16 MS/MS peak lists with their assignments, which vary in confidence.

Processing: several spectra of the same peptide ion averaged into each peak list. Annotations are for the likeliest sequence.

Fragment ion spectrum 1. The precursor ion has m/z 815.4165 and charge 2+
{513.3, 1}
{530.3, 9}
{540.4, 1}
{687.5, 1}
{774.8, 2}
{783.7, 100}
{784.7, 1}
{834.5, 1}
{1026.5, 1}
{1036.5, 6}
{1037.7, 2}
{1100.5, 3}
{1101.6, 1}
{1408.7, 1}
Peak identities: [(530.3, "y4"), (1100.5, "b8"), (1101.6, "b8+i")]
Top candidate: (tmt)-GM(ox)GLFFSDNQLR, probability 60%

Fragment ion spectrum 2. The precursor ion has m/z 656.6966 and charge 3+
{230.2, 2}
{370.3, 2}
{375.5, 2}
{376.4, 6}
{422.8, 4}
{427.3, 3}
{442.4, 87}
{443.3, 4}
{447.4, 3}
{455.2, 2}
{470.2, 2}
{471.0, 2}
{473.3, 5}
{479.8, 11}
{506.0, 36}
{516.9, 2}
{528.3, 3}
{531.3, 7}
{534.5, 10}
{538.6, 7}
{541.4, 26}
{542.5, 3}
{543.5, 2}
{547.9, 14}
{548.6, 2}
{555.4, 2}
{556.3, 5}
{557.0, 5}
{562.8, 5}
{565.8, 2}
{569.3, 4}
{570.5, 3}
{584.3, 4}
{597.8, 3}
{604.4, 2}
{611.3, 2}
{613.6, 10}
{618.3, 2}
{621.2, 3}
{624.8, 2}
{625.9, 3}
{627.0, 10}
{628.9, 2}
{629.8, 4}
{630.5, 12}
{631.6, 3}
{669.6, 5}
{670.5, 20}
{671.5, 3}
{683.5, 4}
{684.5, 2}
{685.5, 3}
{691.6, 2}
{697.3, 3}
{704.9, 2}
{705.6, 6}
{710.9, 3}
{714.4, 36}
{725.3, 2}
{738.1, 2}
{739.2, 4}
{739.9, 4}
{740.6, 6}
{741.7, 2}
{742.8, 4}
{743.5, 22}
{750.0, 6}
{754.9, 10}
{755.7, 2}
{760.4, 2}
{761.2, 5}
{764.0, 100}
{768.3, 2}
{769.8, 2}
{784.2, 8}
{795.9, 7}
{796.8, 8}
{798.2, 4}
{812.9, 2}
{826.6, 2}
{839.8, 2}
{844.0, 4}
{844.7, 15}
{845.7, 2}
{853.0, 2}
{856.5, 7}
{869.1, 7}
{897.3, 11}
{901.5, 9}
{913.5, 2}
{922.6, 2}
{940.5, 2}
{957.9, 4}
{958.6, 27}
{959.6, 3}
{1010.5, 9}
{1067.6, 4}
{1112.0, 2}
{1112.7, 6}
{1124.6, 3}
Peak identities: [(442.4, "y4"), (443.3, "y4+i"), (479.8, "b8²⁺"), (506.0, "y9²⁺"), (528.3, "b9²⁺"), (531.3, "b3"), (534.5, "y10²⁺"), (541.4, "y5"), (542.5, "y5+i"), (547.9, "b10-H2O²⁺"), (562.8, "y11²⁺"), (613.6, "y12²⁺"), (630.5, "b4"), (631.6, "b4+i"), (670.5, "y6"), (671.5, "y6+i"), (714.4, "b12²⁺"), (743.5, "b5"), (754.9, "b13-H2O²⁺"), (764.0, "b13²⁺"), (844.7, "b6"), (845.7, "b6+i"), (856.5, "y7"), (869.1, "b15²⁺"), (897.3, "b16²⁺"), (901.5, "b7"), (913.5, "y8"), (958.6, "b8"), (959.6, "b8+i"), (1010.5, "y9"), (1067.6, "y10"), (1112.7, "b10"), (1124.6, "y11")]
Top candidate: (tmt)-DSVVLTGGPGWEVPLGR, probability 99%

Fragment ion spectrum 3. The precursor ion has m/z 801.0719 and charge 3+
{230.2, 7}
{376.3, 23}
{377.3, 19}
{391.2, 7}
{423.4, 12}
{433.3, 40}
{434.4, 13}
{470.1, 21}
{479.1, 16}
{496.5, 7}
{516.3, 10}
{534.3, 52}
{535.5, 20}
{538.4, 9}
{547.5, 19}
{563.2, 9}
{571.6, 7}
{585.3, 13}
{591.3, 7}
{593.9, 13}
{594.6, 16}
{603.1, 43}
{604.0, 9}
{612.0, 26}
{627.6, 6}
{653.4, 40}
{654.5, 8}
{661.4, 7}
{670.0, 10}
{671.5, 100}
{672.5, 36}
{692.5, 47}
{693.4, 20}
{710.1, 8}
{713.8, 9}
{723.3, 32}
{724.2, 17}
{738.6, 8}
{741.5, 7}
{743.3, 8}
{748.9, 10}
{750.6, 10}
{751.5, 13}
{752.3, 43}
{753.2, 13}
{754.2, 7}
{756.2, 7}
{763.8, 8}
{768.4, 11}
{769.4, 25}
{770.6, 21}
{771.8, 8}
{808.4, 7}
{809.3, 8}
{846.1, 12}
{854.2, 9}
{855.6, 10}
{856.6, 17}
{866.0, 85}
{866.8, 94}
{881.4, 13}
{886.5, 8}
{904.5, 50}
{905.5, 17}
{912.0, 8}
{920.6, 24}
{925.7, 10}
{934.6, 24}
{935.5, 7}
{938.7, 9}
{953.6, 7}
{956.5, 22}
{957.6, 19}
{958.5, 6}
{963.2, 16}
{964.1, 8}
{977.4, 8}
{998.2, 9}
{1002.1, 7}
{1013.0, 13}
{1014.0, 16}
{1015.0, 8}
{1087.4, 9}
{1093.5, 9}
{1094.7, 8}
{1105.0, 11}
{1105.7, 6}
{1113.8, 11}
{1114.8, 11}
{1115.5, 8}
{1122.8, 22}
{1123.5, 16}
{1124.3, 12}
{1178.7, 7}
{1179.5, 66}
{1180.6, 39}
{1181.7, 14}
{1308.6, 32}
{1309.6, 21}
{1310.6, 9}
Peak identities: [(376.3, "y1"), (433.3, "y2"), (434.4, "y2+i"), (516.3, "y3-H2O"), (534.3, "y3"), (547.5, "y8²⁺"), (563.2, "b2"), (612.0, "y9²⁺"), (671.5, "y4"), (672.5, "y4+i"), (692.5, "b3"), (693.4, "b3+i"), (723.3, "b9²⁺"), (752.3, "b10²⁺"), (768.4, "y5-H2O"), (769.4, "y5-NH3"), (808.4, "b11²⁺"), (855.6, "y13²⁺"), (866.0, "b12²⁺"), (881.4, "y6-H2O"), (886.5, "b5-H2O"), (904.5, "b5"), (905.5, "b5+i"), (934.6, "b13²⁺"), (956.5, "y7"), (1013.0, "y15²⁺"), (1093.5, "y8"), (1179.5, "b7"), (1180.6, "b7+i"), (1308.6, "b8"), (1309.6, "b8+i")]
Top candidate: (tmt)-FWEVIC(cam)DEHGIDHTGK(tmt), probability 99%

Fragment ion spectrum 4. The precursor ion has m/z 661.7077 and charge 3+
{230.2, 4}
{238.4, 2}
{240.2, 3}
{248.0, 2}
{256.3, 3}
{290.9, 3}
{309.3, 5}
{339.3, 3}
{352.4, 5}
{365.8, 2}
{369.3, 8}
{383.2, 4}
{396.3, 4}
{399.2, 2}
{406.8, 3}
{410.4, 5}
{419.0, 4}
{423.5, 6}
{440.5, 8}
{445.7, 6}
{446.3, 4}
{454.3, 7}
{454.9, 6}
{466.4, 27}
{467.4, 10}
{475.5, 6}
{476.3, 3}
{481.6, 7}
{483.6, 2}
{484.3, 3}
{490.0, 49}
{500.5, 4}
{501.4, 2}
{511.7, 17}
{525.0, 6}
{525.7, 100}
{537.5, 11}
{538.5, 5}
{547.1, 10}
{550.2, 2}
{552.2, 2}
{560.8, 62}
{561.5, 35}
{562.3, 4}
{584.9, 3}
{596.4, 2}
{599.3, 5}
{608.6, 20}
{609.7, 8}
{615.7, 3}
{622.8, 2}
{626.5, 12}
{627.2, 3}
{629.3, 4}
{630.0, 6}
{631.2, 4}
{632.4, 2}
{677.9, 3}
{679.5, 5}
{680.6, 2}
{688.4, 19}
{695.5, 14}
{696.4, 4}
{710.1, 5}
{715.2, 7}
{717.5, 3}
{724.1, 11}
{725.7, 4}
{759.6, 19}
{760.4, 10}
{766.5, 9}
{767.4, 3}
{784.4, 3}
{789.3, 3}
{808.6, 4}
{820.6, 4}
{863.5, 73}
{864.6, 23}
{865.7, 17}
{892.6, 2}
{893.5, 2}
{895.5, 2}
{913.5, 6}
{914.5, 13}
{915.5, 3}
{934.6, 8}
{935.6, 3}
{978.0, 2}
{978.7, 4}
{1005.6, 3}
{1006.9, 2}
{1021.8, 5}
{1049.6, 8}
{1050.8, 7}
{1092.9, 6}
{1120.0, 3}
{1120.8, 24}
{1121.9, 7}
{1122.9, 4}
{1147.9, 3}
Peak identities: [(369.3, "y3"), (466.4, "y4"), (467.4, "y4+i"), (490.0, "b8²⁺"), (500.5, "b2"), (525.7, "b9²⁺"), (537.5, "y5"), (538.5, "y5+i"), (560.8, "b10²⁺"), (608.6, "y6"), (688.4, "b13²⁺"), (695.5, "y7"), (696.4, "y7+i"), (724.1, "b14²⁺"), (759.6, "b15²⁺"), (766.5, "y8"), (767.4, "y8+i"), (863.5, "y9"), (864.6, "y9+i"), (934.6, "y10"), (935.6, "y10+i"), (978.7, "b8"), (1005.6, "y11"), (1049.6, "b9"), (1120.8, "b10"), (1121.9, "b10+i")]
Top candidate: (tmt)-NRPPAAAAAAPASAAPPPR, probability 99%

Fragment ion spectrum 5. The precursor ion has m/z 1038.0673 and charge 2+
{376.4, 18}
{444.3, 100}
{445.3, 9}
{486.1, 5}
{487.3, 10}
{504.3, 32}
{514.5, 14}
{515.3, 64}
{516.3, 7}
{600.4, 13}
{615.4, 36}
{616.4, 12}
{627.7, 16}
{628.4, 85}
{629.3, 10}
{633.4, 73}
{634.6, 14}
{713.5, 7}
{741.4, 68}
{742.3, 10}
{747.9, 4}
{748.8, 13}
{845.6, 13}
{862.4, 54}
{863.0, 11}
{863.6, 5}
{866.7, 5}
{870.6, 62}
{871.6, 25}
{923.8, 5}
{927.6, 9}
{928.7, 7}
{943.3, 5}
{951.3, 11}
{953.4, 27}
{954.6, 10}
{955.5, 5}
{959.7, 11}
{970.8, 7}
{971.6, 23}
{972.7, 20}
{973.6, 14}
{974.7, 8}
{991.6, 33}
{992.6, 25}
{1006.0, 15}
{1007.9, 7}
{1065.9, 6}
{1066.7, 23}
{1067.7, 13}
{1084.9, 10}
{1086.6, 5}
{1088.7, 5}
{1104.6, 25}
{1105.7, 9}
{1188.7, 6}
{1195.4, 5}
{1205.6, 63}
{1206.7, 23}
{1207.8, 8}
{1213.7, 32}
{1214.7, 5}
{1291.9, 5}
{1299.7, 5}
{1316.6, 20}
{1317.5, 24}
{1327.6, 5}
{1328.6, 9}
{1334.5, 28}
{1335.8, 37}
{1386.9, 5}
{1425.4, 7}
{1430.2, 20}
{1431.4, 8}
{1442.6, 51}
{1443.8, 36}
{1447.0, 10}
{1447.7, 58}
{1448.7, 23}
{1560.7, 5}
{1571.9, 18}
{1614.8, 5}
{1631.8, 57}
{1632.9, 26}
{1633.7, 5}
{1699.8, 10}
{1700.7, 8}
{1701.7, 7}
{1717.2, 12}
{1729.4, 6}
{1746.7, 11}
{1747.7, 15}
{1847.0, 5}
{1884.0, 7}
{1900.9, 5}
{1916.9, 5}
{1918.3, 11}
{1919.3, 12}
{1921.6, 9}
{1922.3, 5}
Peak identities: [(376.4, "y1"), (444.3, "b2"), (445.3, "b2+i"), (487.3, "a3 or y2-NH3"), (504.3, "y2"), (515.3, "b3"), (516.3, "b3+i"), (600.4, "a4"), (628.4, "b4"), (629.3, "b4+i"), (633.4, "y3"), (634.6, "y3+i"), (713.5, "a5"), (741.4, "b5"), (742.3, "b5+i"), (862.4, "y5"), (870.6, "b6"), (871.6, "b6+i"), (971.6, "b7"), (991.6, "y6"), (992.6, "y6+i"), (1066.7, "b8-H2O"), (1067.7, "b8-H2O+i"), (1086.6, "y7-H2O"), (1104.6, "y7"), (1105.7, "y7+i"), (1188.7, "y8-NH3"), (1205.6, "y8"), (1206.7, "y8+i"), (1213.7, "b9"), (1214.7, "b9+i"), (1299.7, "a10"), (1316.6, "y9-H2O"), (1334.5, "y9"), (1447.7, "y10"), (1448.7, "y10+i"), (1560.7, "y11"), (1571.9, "b12"), (1614.8, "y12-NH3"), (1631.8, "y12"), (1632.9, "y12+i"), (1699.8, "b13"), (1700.7, "b13+i")]
Top candidate: (tmt)-VDAIIETLENDEQK(tmt), probability 99%

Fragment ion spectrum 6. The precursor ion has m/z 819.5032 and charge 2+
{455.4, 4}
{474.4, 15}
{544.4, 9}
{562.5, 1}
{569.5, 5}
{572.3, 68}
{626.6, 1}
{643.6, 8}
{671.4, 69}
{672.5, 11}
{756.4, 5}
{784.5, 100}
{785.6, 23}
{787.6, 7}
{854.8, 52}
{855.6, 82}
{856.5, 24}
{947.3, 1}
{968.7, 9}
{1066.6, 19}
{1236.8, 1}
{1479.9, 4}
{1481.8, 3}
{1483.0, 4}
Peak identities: [(544.4, "a4"), (569.5, "y3-H2O"), (572.3, "b4"), (671.4, "b5"), (672.5, "b5+i"), (756.4, "a6"), (784.5, "b6"), (785.6, "b6+i"), (854.8, "y6"), (855.6, "b7"), (856.5, "b7+i"), (1066.6, "y8"), (1236.8, "y10")]
Top candidate: (tmt)-DGAVVLAPVNPK(tmt), probability 90%

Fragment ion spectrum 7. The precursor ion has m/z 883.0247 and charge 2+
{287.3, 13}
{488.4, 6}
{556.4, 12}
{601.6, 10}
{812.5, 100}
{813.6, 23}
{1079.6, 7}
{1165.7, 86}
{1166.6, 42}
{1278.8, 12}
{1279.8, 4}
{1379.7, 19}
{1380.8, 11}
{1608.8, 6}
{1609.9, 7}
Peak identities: [(287.3, "b1"), (556.4, "y5-NH3"), (812.5, "b6"), (813.6, "b6+i"), (1079.6, "b9"), (1165.7, "y11"), (1166.6, "y11+i"), (1278.8, "y12"), (1279.8, "y12+i"), (1379.7, "y13"), (1380.8, "y13+i")]
Top candidate: (tmt)-GVTLPDVPAILDGLR, probability 90%

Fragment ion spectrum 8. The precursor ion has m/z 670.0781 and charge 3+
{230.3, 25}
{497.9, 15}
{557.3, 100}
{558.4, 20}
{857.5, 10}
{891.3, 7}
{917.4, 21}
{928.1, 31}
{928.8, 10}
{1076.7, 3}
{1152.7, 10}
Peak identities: [(497.9, "y4²⁺"), (557.3, "b3"), (558.4, "b3+i"), (1152.7, "y6")]
Top candidate: (tmt)-IVDWLASNFK(tmt)K(tmt), probability 90%

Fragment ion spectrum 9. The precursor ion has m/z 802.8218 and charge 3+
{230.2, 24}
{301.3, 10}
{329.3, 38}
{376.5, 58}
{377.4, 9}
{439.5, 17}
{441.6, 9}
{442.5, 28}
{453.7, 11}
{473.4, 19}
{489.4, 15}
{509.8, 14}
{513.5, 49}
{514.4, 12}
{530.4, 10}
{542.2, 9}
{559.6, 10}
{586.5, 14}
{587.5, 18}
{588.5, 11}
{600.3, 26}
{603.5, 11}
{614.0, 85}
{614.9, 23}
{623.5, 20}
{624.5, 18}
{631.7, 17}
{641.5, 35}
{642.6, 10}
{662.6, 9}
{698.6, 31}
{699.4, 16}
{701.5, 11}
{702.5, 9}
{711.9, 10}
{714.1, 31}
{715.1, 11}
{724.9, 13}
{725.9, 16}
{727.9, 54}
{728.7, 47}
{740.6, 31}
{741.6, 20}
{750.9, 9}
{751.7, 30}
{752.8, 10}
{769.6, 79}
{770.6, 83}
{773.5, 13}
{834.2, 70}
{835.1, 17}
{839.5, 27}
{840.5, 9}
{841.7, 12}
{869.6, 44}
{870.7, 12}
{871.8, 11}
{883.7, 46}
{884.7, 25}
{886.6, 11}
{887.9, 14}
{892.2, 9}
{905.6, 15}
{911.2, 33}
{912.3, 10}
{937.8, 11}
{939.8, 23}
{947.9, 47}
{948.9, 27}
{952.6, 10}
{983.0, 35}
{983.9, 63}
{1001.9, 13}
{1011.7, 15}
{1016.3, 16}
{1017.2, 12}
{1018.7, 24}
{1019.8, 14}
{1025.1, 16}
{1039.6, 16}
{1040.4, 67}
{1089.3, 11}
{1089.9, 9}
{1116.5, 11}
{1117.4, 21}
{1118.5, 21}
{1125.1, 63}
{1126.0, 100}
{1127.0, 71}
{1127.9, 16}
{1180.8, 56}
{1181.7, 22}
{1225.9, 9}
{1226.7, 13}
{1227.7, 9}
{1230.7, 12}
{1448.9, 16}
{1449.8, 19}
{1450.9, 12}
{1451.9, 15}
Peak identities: [(301.3, "a1"), (329.3, "b1"), (376.5, "y1"), (377.4, "y1+i"), (442.5, "b2"), (513.5, "y2"), (514.4, "y2+i"), (586.5, "b4"), (614.0, "b8²⁺"), (623.5, "y3-H2O"), (641.5, "y3"), (642.6, "y3+i"), (662.6, "b9²⁺"), (727.9, "b10²⁺"), (740.6, "y4 or b6"), (769.6, "y9²⁺"), (834.2, "y10²⁺ or b12²⁺"), (839.5, "y5"), (840.5, "y5+i"), (869.6, "b7"), (870.7, "b7+i"), (883.7, "b13²⁺"), (911.2, "y12²⁺"), (939.8, "y13²⁺"), (947.9, "b14²⁺"), (952.6, "y6"), (983.0, "y14²⁺"), (1016.3, "b15²⁺"), (1180.8, "y8"), (1181.7, "y8+i")]
Top candidate: (tmt)-VISGPGEK(tmt)PMIVVQHK(tmt), probability 99%

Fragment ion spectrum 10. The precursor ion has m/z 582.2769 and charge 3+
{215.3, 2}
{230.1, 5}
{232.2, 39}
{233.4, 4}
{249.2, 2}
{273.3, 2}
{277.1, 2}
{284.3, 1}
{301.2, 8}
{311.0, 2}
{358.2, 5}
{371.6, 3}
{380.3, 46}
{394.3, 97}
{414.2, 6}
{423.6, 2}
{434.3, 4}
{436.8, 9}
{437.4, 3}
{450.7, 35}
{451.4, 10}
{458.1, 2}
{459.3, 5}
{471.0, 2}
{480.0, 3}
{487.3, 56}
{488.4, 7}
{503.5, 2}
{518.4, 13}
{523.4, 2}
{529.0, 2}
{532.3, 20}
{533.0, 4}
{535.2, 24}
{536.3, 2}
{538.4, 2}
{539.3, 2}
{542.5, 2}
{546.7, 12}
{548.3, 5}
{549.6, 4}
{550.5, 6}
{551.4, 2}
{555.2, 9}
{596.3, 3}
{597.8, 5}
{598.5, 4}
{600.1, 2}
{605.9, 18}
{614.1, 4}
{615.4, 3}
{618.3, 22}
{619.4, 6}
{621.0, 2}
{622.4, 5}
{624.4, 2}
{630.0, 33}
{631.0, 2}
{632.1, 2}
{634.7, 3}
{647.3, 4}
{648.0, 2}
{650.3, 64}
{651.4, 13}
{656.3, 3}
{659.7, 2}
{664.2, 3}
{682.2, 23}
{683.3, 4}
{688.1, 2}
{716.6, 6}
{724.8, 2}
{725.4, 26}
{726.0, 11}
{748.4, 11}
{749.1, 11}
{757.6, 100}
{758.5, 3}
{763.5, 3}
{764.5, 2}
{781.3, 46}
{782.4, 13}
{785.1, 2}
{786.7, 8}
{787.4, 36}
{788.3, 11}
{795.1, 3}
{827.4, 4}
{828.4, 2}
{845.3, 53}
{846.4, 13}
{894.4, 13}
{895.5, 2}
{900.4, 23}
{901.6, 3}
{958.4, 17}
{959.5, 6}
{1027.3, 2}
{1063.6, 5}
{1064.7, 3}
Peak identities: [(232.2, "y2"), (358.2, "b1"), (394.3, "b4²⁺"), (434.3, "y4"), (450.7, "b5²⁺"), (459.3, "a2"), (487.3, "b2"), (488.4, "b2+i"), (532.3, "b6²⁺"), (535.2, "y5"), (536.3, "y5+i"), (548.3, "y9²⁺"), (605.9, "b7²⁺"), (622.4, "a3"), (630.0, "y10²⁺"), (650.3, "b3"), (651.4, "b3+i"), (656.3, "b8²⁺"), (682.2, "y6"), (683.3, "y6+i"), (748.4, "b10-H2O²⁺"), (757.6, "b10²⁺"), (787.4, "b4"), (788.3, "b4+i"), (845.3, "y7"), (846.4, "y7+i"), (900.4, "b5"), (901.6, "b5+i"), (958.4, "y8"), (959.5, "y8+i"), (1063.6, "b6"), (1064.7, "b6+i")]
Top candidate: (tmt)-QEYHIYM(ox)TSDGR, probability 99%

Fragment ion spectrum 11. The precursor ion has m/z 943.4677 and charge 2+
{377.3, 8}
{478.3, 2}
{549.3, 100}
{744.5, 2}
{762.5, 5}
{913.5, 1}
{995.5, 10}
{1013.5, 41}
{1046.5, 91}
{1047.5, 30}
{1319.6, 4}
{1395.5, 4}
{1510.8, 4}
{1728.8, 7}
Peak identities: [(377.3, "b1"), (478.3, "y4"), (549.3, "y5"), (995.5, "b7-NH3"), (1046.5, "y10"), (1047.5, "y10+i"), (1319.6, "b10-H2O"), (1395.5, "y13")]
Top candidate: (tmt)-FNSFDGDLPDAVFGR, probability 90%

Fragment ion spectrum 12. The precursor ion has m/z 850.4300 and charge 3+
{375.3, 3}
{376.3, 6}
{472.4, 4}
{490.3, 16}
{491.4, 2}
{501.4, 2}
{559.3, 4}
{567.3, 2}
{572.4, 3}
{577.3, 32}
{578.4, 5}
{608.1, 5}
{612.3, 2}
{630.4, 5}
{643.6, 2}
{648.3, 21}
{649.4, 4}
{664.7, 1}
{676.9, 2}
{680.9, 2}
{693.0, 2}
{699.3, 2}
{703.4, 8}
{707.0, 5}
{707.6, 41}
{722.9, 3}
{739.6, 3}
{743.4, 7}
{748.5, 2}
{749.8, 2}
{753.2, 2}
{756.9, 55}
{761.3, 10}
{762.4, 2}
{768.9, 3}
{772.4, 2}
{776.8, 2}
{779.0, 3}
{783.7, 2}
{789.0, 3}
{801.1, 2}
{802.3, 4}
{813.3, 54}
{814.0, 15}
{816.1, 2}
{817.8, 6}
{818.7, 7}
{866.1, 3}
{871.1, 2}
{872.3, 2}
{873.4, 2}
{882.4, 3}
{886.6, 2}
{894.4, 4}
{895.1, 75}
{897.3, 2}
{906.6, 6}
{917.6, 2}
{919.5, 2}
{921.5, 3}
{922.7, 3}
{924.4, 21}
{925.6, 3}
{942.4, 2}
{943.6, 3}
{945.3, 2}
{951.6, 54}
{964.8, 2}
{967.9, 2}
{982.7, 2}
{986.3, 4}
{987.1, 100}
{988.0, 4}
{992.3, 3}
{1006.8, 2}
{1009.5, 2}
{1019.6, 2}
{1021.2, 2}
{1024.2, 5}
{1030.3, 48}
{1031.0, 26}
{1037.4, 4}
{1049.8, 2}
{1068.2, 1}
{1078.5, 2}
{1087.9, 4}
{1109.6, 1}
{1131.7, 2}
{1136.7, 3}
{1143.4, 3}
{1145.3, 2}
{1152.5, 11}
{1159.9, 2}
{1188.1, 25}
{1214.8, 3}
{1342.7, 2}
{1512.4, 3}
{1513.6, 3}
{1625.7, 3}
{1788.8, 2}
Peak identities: [(375.3, "y3"), (490.3, "y4"), (491.4, "y4+i"), (501.4, "b3"), (559.3, "y5-H2O"), (572.4, "b4"), (577.3, "y5"), (578.4, "y5+i"), (648.3, "y6"), (649.4, "y6+i"), (703.4, "b5"), (707.6, "b12²⁺"), (743.4, "y7-H2O"), (756.9, "b13²⁺"), (761.3, "y7"), (762.4, "y7+i"), (813.3, "b14²⁺"), (895.1, "b15²⁺"), (924.4, "y8"), (951.6, "b16²⁺"), (987.1, "b17²⁺"), (1030.3, "b18²⁺"), (1136.7, "y10"), (1152.5, "b20²⁺"), (1188.1, "b21²⁺"), (1625.7, "b14")]
Top candidate: (tmt)-GVDAMPEDVAQAVLYLASDEAR, probability 99%

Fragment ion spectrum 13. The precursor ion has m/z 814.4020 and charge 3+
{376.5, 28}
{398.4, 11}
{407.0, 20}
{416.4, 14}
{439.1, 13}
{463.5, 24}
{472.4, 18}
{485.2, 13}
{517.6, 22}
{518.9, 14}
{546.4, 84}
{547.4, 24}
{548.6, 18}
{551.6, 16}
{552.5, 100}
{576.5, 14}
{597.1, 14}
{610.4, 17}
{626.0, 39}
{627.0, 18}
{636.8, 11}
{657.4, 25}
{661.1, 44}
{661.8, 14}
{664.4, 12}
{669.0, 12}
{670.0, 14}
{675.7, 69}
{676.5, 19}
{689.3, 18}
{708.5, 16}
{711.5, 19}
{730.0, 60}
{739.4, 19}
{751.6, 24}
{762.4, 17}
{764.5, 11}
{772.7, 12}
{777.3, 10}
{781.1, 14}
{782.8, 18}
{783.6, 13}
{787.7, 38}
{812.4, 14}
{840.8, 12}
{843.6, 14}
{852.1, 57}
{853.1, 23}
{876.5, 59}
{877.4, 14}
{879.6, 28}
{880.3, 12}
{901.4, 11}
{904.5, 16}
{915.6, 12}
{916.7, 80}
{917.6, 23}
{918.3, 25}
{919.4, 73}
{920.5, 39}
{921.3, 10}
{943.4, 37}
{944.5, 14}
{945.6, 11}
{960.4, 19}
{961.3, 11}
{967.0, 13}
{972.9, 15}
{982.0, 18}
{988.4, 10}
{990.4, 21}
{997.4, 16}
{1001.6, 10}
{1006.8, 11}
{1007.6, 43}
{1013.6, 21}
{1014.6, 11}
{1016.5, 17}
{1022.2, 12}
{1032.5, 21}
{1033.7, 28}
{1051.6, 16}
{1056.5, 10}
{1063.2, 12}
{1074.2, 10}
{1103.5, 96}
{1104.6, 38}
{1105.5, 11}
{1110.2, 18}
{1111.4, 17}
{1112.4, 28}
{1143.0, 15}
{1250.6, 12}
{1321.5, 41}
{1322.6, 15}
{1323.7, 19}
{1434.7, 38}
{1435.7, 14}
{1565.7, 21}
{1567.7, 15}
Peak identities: [(376.5, "y1"), (416.4, "b2"), (463.5, "y2"), (552.5, "b8²⁺"), (576.5, "b3"), (610.4, "y3"), (626.0, "b9²⁺"), (661.1, "b10²⁺ or y9-H2O²⁺"), (670.0, "y9²⁺"), (689.3, "b4"), (739.4, "y4"), (852.1, "b13²⁺"), (876.5, "y5"), (877.4, "y5+i"), (901.4, "b6-H2O"), (916.7, "b14²⁺"), (919.4, "b6"), (920.5, "b6+i"), (1007.6, "y6"), (1013.6, "y15²⁺"), (1032.5, "b7"), (1033.7, "b16²⁺"), (1103.5, "b8"), (1104.6, "b8+i"), (1250.6, "b9"), (1321.5, "b10"), (1322.6, "b10+i"), (1434.7, "b11"), (1435.7, "b11+i"), (1565.7, "b12")]
Top candidate: (tmt)-ADC(cam)LDDLAFAIMHEM(ox)SK(tmt), probability 99%

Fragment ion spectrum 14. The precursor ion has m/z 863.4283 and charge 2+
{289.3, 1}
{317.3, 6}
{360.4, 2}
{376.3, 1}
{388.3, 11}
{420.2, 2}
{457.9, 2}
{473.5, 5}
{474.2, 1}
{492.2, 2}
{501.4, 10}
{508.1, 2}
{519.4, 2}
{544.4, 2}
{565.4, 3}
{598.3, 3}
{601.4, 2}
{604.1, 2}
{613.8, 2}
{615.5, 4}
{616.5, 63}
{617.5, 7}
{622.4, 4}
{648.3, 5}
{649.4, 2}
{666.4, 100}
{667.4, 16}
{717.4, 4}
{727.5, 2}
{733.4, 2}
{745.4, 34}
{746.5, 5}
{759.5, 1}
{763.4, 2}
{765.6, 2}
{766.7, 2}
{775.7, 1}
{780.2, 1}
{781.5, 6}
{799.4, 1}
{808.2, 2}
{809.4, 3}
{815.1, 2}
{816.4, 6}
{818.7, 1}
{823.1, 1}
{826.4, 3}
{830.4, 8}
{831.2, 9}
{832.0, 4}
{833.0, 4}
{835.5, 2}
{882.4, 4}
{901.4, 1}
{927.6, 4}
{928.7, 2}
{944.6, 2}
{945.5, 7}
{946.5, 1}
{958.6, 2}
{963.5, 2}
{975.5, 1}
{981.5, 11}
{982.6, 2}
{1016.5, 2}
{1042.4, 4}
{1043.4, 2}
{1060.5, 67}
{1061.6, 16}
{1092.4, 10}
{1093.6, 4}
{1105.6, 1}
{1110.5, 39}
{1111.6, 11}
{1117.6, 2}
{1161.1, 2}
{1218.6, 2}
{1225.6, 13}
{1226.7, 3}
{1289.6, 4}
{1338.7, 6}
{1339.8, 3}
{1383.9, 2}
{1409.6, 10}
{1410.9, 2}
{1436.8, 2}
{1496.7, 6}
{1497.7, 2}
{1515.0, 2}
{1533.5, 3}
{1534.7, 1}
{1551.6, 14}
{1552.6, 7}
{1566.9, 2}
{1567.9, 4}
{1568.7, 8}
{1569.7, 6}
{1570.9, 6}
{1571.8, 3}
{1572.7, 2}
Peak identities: [(317.3, "b1"), (360.4, "a2"), (388.3, "b2"), (473.5, "a3"), (501.4, "b3"), (565.4, "y5"), (598.3, "b4-H2O"), (616.5, "b4"), (617.5, "b4+i"), (648.3, "y6-H2O"), (666.4, "y6"), (667.4, "y6+i"), (717.4, "a5"), (745.4, "b5"), (746.5, "b5+i"), (781.5, "y7"), (816.4, "a6"), (826.4, "b6-H2O"), (882.4, "y8"), (927.6, "b7-H2O"), (928.7, "b7-H2O+i"), (945.5, "b7"), (946.5, "b7+i"), (981.5, "y9"), (982.6, "y9+i"), (1060.5, "b8"), (1061.6, "b8+i"), (1092.4, "y10-H2O"), (1093.6, "y10-H2O+i"), (1110.5, "y10"), (1111.6, "y10+i"), (1225.6, "y11"), (1226.7, "y11+i"), (1289.6, "b11"), (1338.7, "y12"), (1339.8, "y12+i"), (1409.6, "y13"), (1551.6, "b13"), (1552.6, "b13+i")]
Top candidate: (tmt)-SALDEVTDTGAFDR, probability 99%

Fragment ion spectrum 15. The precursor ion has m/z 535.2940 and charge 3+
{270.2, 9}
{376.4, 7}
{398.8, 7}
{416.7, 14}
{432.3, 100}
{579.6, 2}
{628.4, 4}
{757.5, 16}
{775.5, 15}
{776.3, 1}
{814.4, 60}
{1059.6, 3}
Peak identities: [(416.7, "y7²⁺"), (432.3, "y3"), (628.4, "y5-H2O"), (757.5, "y6-H2O"), (775.5, "y6"), (814.4, "y7-H2O"), (1059.6, "b8")]
Top candidate: (tmt)-VIAC(cam)VGETLEQR, probability 90%

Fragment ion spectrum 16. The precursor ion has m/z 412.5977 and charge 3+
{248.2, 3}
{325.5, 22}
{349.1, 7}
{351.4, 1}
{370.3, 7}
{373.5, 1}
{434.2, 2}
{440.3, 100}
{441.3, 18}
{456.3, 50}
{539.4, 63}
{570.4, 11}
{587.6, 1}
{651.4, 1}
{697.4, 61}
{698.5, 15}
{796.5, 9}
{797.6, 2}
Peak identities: [(349.1, "b4²⁺"), (434.2, "b6²⁺"), (440.3, "y4"), (441.3, "y4+i"), (456.3, "b2"), (539.4, "y5"), (697.4, "b4"), (698.5, "b4+i"), (796.5, "b5"), (797.6, "b5+i")]
Top candidate: (tmt)-LLLQVAGHR, probability 90%

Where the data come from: The sample comes from Zea mays. Precursor fragmentation: CID. Expect fragment mass errors of up to 0.5 m/z.